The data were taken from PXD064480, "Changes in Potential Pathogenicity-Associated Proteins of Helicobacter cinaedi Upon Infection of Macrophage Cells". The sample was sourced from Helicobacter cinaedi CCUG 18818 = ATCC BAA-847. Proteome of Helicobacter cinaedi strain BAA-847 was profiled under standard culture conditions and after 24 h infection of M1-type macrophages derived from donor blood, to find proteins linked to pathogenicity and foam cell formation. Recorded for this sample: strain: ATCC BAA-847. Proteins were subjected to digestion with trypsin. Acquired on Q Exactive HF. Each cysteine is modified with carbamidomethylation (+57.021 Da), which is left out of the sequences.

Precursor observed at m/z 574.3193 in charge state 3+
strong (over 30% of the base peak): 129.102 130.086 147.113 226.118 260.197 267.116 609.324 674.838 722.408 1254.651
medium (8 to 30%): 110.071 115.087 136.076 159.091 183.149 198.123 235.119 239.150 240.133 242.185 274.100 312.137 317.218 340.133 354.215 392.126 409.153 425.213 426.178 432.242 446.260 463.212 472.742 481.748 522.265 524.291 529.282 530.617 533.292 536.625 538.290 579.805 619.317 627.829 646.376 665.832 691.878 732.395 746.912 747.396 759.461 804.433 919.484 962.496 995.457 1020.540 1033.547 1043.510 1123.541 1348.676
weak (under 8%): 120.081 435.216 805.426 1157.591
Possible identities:
#1 IPQKPHTCLITGDIK | firm, 99%
PTMs: only the fixed ones
Chemical formula: C76H129N21O22S
Bonds covered: 12 of 14
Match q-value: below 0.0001
Protein match: GTP cyclohydrolase 1 type 2 homolog (HCBAA847_0270, A0AAI8MKS6)
Location: 191-205
Species: Helicobacter cinaedi
Precursor neutral mass: 1719.936 Da
Assigned peaks: 147.11 = y1 +K, 260.20 = y2 +I, 432.24 = y4 +GD, 533.29 = y5 +T, 646.38 = y6 +I, 759.46 = y7 +L, 919.48 = y8 +C, 1020.54 = y9 +T, 1157.59 = y10 +H, 1254.65 = y11 +P, 627.83 = y11++, 691.88 = y12++ +K, 804.43 = y14++ +PQ, 536.63 = y14+++, 962.50 = b8, 481.75 = b8++, 538.29 = b9++ +L, 129.10 = y1-H2O, 130.09 = y1-NH3, 242.19 = y2-H2O, 619.32 = y11-NH3++, 747.40 = y13-NH3++, 472.74 = b8-H2O++, 529.28 = b9-H2O++, 183.15 = a2, 354.22 = int PQK, 110.07 = Imm-H